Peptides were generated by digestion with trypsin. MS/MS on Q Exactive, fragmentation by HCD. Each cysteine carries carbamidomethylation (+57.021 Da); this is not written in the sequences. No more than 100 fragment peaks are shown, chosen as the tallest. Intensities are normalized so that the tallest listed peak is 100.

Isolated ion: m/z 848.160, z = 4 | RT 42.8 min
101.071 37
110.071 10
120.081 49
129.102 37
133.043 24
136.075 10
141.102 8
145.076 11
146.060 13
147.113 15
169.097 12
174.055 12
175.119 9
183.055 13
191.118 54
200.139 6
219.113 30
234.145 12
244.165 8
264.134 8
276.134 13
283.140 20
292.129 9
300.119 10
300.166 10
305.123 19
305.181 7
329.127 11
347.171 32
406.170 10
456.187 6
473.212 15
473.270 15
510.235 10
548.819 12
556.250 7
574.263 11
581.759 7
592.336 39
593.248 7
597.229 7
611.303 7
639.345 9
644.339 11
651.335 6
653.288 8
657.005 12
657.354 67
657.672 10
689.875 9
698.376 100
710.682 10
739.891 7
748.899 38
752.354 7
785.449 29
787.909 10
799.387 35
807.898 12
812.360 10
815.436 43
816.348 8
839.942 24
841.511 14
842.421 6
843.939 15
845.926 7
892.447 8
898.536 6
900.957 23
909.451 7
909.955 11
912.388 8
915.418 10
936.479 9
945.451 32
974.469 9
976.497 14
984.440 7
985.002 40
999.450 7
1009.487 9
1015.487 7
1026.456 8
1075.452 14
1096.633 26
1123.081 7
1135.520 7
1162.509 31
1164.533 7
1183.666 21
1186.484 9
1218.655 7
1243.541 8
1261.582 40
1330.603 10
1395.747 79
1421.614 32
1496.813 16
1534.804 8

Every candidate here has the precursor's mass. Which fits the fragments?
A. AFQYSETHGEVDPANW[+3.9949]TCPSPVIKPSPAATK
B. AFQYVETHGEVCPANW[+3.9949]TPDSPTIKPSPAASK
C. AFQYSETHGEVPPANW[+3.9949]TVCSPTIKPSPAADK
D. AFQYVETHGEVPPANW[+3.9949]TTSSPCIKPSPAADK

Option: B; peptide: AFQYVETHGEVCPANW[+3.9949]TPDSPTIKPSPAASK.

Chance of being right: 0.90
What each peak is:
147.113  y1
234.145  y2
305.181  y3
473.270  y5
657.354  y7
785.449  y8
898.536  y9
1096.633  y11
548.819  y11^2
1183.666  y12
592.336  y12^2
1395.747  y14
698.376  y14^2
748.899  y15^2
843.939  y16^2
900.957  y17^2
936.479  y18^2
985.002  y19^2
657.005  y19^3
219.113  b2
347.171  b3
510.235  b4
1162.509  b10
581.759  b10^2
1261.582  b11
1421.614  b12
129.102  y1-H2O
639.345  y7-H2O
739.891  y15-H2O^2
892.447  y17-NH3^2
976.497  y19-NH3^2
191.118  a2
141.102  int(PA-CO)
169.097  int(PA)
264.134  int(QY-CO)
276.134  int(FQ)
283.140  int(PAN)
292.129  int(QY)
300.119  int(PDS)
305.123  int(NW[+3.9949])
329.127  int(CPA)
406.170  int(NW[+3.9949]T)
473.212  int(PANW[+3.9949])
574.263  int(PANW[+3.9949]T)
611.303  int(PDSPTI)
101.071  imm(Q)
110.071  imm(H)
120.081  imm(F)
133.043  imm(C(cam))
136.075  imm(Y)